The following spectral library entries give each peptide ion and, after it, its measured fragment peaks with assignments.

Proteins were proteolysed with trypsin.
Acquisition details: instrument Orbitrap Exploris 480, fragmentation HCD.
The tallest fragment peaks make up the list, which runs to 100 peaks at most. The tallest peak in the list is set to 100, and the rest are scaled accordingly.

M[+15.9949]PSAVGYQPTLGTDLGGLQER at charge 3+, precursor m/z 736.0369
101.07 14 imm(Q)
110.07 14
120.08 54
129.10 30
136.08 24 imm(Y)
143.12 11
147.11 7
171.11 12
175.12 19 y1
181.10 24 b2-CH4SO
187.15 9
199.11 10
201.12 9
212.10 12
213.16 6
217.10 7 a2
235.11 13
245.10 7 b2
246.16 12
261.16 8
263.10 12
272.17 7
344.20 8
361.20 7
389.15 9
407.24 7
425.69 7
432.23 6 y3
446.28 20
477.26 13
492.76 12
501.23 8
501.74 6
502.24 15 b5
509.74 100
509.83 7
514.26 6 y10-H2O++
516.24 5
517.31 35
524.75 7
558.29 6
559.25 21 b6
572.29 5
585.28 6
602.33 18 y5
616.38 40
658.35 14
659.35 54 y6
665.19 6
669.86 9 y13-H2O++
670.36 11 y13-NH3++
678.86 13 y13++
679.86 7
685.40 15
694.33 6
715.34 6
722.31 19 b7
723.33 11
739.35 10
742.43 8
760.70 6
762.45 7
772.44 27 y7
786.38 11 b8-CH4SO
807.37 26
830.90 14
831.39 21
832.38 8 b8-H2O
833.39 8 b8-H2O M+1
850.38 50 b8
856.20 6
866.42 6
866.90 11
867.44 6
887.47 23 y8
888.45 8
921.43 6
922.96 11
952.49 7
953.51 6
984.52 19
988.50 17 y9
1018.47 13
1027.53 14 y10-H2O
1028.52 7 y10-NH3
1030.48 9 b10-H2O
1045.53 59 y10
1047.52 10
1048.49 11 b10
1065.57 13
1098.56 10
1140.59 6 y11-H2O
1152.44 7
1158.62 18 y11
1178.65 7
1209.46 33
1324.51 13
1338.70 11 y13-H2O
1356.73 10 y13
1357.71 9
Estimated probability: 0.98